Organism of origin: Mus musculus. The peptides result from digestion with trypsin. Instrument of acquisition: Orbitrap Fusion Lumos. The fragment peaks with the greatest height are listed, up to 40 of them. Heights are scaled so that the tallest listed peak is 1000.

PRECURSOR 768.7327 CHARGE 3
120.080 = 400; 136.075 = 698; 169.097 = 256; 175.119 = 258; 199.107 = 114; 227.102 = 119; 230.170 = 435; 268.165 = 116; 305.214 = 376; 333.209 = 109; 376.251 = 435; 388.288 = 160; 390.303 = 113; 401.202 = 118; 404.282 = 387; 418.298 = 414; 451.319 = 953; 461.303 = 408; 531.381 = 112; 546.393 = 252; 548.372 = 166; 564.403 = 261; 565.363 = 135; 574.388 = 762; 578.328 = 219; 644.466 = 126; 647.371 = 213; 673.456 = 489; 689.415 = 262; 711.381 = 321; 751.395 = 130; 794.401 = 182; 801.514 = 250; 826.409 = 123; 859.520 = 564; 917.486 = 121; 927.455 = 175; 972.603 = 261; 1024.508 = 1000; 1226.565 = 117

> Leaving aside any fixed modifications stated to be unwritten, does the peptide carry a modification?
Yes. Reportable: a TMTpro tag on the N-terminus.

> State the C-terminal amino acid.
R = arginine.

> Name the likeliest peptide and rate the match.
(tmtpro)-VGLVQYNSDPTDEFFLR
Estimated probability: 99%

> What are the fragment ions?
  1024.51 y8
  574.39 b3
  136.08 imm(Y)
  673.46 b4
  461.30 b2
  120.08 imm(F)
  404.28 b1
  305.21 tag ion
  711.38 y5
  175.12 y1
  546.39 a3
  801.51 b5
  927.46 y7
  826.41 y6
  1226.57 y10
  199.11 internal PT

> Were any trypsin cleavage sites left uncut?
The peptide contains none.